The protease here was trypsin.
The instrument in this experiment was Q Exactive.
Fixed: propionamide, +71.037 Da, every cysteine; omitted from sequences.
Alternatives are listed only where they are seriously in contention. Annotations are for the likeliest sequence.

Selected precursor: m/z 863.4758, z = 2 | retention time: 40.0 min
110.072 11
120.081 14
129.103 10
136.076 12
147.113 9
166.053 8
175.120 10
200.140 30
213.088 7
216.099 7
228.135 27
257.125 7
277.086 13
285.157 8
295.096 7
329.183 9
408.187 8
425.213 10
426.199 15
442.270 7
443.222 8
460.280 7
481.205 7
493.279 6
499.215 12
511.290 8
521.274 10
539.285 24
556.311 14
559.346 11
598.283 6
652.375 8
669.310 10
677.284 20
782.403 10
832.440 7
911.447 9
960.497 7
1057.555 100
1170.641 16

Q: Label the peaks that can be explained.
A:
- y1+, 147.113
- y4+, 460.280
- y5+, 559.346
- y8+, 832.440
- y10+, 960.497
- y11+, 1057.555
- y12+, 1170.641
- b2+, 228.135
- b3+, 285.157
- b5+, 443.222
- b6+, 556.311
- y1-H2O+, 129.103
- y4-H2O+, 442.270
- b5-H2O+, 425.213
- b5-NH3+, 426.199
- b6-NH3+, 539.285
- b7-NH3+, 652.375
- a2+, 200.140
- internal-GSA, 216.099
- internal-IGSA, 329.183
- internal-PGATGD, 499.215

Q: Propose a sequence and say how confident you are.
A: {"NIGSALLPGATGDVALEK": "99%"}

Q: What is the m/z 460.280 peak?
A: The peak at m/z 460.280 is assigned to y4+, which represents the last 4 residues (ALEK), charge 1+.

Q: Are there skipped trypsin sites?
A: Zero.

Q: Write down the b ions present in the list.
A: b2, b3, b5 and b6.